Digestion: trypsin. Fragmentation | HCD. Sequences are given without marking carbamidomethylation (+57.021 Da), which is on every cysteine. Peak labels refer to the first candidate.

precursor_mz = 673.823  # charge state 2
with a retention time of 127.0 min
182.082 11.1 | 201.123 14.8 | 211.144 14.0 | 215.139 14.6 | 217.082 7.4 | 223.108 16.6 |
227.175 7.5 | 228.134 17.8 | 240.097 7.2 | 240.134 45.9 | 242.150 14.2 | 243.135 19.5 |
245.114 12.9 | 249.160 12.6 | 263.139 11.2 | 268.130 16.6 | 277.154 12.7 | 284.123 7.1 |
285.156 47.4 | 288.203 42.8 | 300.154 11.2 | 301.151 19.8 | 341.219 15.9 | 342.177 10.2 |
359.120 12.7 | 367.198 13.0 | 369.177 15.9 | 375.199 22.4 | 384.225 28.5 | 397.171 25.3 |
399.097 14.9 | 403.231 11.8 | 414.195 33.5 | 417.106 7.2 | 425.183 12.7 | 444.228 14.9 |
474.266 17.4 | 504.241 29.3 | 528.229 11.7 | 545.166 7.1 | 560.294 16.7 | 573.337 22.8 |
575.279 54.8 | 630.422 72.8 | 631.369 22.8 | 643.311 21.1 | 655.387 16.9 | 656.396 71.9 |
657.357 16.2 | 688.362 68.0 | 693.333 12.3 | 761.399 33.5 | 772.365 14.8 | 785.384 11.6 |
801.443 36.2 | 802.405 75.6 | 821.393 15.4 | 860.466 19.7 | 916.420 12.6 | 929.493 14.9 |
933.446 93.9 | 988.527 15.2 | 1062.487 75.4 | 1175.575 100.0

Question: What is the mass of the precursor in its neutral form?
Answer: 1345.631 Da = 2 × (m/z − 1.00728).

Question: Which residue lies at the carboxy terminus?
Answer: Arginine (R).

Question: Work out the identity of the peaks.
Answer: 375.20 (y3 +AER), 504.24 (y4 +E), 575.28 (y5 +A), 688.36 (y6 +L), 802.41 (y7 +N), 933.45 (y8 +M), 1062.49 (y9 +E), 1175.58 (y10 +L), 285.16 (b2 +(carb)-QL), 414.20 (b3 +E), 772.37 (b6 +MNL), 785.38 (y7-NH3), 916.42 (y8-NH3), 268.13 (b2-NH3), 397.17 (b3-NH3), 215.14 (int(LE-CO)), 228.13 (int(NL)), 243.14 (int(LE))

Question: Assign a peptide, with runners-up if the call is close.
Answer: (carb)-QLEMNLAEAER (99%)

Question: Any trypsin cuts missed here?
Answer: None.

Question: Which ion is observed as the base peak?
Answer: That's y10 at m/z 1175.575, in other words the last 10 residues (LEMNLAEAER), charge 1+.

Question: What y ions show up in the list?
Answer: y3, y4, y5, y6, y7, y8, y9 and y10.

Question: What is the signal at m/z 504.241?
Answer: m/z 504.241, ion y4, the last 4 residues (EAER), charge 1+.